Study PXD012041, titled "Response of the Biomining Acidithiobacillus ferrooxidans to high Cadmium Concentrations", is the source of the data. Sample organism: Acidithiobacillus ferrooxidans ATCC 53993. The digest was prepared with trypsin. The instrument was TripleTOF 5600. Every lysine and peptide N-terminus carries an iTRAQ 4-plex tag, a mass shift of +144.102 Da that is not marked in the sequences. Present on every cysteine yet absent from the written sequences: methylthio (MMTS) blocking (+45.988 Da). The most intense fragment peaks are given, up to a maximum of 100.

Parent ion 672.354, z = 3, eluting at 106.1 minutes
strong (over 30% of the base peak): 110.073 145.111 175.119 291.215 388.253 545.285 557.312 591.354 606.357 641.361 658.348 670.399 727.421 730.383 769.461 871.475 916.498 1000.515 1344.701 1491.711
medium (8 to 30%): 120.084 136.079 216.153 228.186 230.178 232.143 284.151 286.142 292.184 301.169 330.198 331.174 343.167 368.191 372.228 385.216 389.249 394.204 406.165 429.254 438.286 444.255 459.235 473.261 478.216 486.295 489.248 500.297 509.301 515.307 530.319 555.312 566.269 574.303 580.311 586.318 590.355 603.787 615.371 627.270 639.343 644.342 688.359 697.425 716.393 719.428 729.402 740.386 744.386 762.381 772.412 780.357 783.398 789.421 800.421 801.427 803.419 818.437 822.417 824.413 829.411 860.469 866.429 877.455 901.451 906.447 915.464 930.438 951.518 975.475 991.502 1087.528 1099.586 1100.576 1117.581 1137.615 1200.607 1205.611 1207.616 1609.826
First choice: AVGGAGLVM(+15.99)VEAAAISPEGR (almost certain, 99%)
Chemical formula: C83[13C]3H147N24[15N]O28S; Theoretical neutral mass: 2014.0639 Da; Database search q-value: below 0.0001; Source protein: NADH:flavin oxidoreductase/NADH oxidase (DN052_14770, A0A2W1KKF6); Protein positions: 47-66; Protein's organism: Acidithiobacillus ferrooxidans; Observed mass: 2014.040 Da; Order not fixed by the main ion series: A1-G3, I15-E18
Peak annotations: y1 = 175.12; y2 = 232.14; y6 = 658.35; y7 = 729.40; y8 = 800.42; y9 = 871.48; y10 = 1000.52; y11 = 1099.59; y17++ = 822.42; b4 = 429.25; b5 = 500.30; b6 = 557.31; b7 = 670.40; b8 = 769.46; b9 = 916.50; y3-H2O = 343.17; y8-NH3 = 783.40